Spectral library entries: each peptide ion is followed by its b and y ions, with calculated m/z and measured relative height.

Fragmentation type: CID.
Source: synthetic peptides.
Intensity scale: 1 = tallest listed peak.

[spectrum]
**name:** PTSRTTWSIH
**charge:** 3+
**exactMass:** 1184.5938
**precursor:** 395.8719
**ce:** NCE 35
peak_mz;intensity;Annotation
135.0840;0.001;y2(2+)
156.0768;0.279;y1
178.6001;0.001;y3(2+)
199.1077;0.042;b2
221.6241;0.011;b4(2+)
269.1608;0.014;y2
271.6397;0.009;y4(2+)
272.1479;0.009;b5(2+)
286.1397;0.004;b3
322.1635;0.004;y5(2+)
322.6718;0.026;b6(2+)
356.1928;0.041;y3
415.7114;0.032;b7(2+)
442.2408;0.024;b4
450.7379;0.047;y7(2+)
459.2274;0.083;b8(2+)
494.2540;0.554;y8(2+)
515.7695;0.029;b9(2+)
542.2722;0.046;y4
543.2885;0.020;b5
544.7778;1.000;y9(2+)
643.3198;0.006;y5
644.3362;0.015;b6
744.3675;0.008;y6
830.4155;0.006;b7
900.4686;0.011;y7
917.4476;0.045;b8

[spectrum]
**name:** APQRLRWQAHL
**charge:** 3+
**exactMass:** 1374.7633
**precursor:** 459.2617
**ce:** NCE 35
peak_mz;intensity;Annotation
132.1019;0.006;y1
169.0972;0.003;b2
227.1321;0.003;b4(2+)
234.6319;0.003;y4(2+)
269.1608;0.031;y2
297.1557;0.002;b3
340.1979;0.013;y3
361.7246;0.035;b6(2+)
405.7221;0.010;y6(2+)
453.2568;0.009;b4
462.2641;0.001;y7(2+)
468.2565;0.002;y4
518.7936;0.072;b8(2+)
540.3147;0.289;y8(2+)
554.3121;0.360;b9(2+)
566.3409;0.007;b5
604.3440;0.023;y9(2+)
622.8416;1.000;b10(2+)
652.8704;0.013;y10(2+)
654.3358;0.009;y5
722.4420;0.003;b6
810.4370;0.001;y6
908.5213;0.001;b7
923.5210;0.001;y7
1036.5800;0.001;b8
1107.6171;0.001;b9

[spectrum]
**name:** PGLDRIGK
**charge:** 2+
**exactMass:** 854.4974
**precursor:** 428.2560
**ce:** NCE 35
peak_mz;intensity;Annotation
147.1128;0.068;y1
155.0815;0.329;b2
204.1343;0.115;y2
237.1634;0.004;y4(2+)
268.1656;0.138;b3
270.1505;0.066;b5(2+)
294.6768;0.008;y5(2+)
317.2183;0.104;y3
326.6925;0.049;b6(2+)
351.2189;0.109;y6(2+)
355.2032;0.064;b7(2+)
379.7296;0.321;y7(2+)
383.1925;0.568;b4
473.3195;0.573;y4
539.2936;0.175;b5
588.3464;0.467;y5
652.3777;0.245;b6
701.4304;0.520;y6
709.3992;0.292;b7
758.4519;1.000;y7